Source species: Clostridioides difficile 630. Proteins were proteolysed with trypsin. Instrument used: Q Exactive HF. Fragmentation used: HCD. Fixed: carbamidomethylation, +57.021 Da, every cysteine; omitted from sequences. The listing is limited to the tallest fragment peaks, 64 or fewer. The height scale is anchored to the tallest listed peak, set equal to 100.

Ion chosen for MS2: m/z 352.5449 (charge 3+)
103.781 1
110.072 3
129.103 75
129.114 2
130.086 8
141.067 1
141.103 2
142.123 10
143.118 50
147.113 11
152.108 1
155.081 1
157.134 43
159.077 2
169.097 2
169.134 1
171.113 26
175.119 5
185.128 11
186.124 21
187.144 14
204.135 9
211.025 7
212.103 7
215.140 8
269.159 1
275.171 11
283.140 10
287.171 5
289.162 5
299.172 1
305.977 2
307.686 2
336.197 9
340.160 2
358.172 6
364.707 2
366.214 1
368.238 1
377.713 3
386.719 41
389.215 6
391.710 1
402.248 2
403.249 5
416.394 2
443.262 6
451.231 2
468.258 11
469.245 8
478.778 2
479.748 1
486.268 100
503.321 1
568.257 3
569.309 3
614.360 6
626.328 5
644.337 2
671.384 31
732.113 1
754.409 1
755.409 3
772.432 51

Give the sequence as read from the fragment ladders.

With a charge of 3+, the precursor at m/z 352.5449 amounts to 1054.613 Da as a neutral molecule.

y fragments, read from the C-terminus, starting with one water and one proton (19.018):
y1 147.113: +128.095 = K
y2 204.135: +57.022 = G
y3 275.171: +71.036 = A
y4 389.215: +114.044 = N
y5 486.268: +97.053 = P
y6 614.360: +128.092 = K
y7 671.384: +57.024 = G
y8 772.432: +101.048 = T
Remainder from the last y ion to MH+: 283.19 = an open gap

Result: (283.19 Da)TGKPNAGK, incomplete where a mass is shown.

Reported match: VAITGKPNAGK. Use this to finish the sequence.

- VAI: calculated 283.190, observed 283.19
The peptide's calculated mass is 1054.613 Da.

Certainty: 0.99
Ions assigned:
ion	m/z
y1-H2O	129.103
y1-NH3	130.086
int. TG-H2O	141.067
a2	143.118
y1	147.113
int. AI-CO	157.134
int. TG	159.077
b2	171.113
int. AI	185.128
y2-H2O	186.124
int. IT-CO	187.144
y2	204.135
int. PN	212.103
int. IT	215.140
int. TGK-H2O	269.159
y3	275.171
int. PNA	283.140
int. TGK	287.171
y6-NH3²⁺	299.172
y6²⁺	307.686
y7²⁺	336.197
int. PNAG	340.160
y8-H2O²⁺	377.713
y8²⁺	386.719
y4	389.215
y9²⁺	443.262
y5-NH3	469.245
y10²⁺	478.778
y5	486.268
y6	614.360
y7	671.384
y8-NH3	755.409
y8	772.432